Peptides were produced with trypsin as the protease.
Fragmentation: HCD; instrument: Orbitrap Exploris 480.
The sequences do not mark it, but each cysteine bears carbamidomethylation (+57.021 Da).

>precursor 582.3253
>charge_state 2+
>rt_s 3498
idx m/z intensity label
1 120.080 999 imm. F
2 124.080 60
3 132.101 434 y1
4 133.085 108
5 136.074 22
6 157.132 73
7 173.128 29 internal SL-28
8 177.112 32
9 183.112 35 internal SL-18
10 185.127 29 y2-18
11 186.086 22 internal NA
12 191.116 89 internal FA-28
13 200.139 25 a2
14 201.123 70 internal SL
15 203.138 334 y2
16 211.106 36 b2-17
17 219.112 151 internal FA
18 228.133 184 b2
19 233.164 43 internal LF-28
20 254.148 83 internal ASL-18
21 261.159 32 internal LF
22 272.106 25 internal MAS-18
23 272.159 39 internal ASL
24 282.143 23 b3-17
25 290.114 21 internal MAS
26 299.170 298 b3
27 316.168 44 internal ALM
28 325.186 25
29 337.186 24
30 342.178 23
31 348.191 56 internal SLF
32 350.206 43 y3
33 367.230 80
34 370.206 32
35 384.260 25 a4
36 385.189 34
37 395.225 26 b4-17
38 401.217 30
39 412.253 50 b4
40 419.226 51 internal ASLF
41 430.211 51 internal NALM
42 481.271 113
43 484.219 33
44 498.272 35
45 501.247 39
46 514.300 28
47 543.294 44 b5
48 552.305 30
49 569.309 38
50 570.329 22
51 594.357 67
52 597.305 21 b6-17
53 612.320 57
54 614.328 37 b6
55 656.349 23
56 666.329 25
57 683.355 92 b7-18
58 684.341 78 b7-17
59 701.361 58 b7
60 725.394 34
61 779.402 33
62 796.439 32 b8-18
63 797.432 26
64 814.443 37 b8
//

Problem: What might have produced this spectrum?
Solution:
* LNALMASLFAL (99%)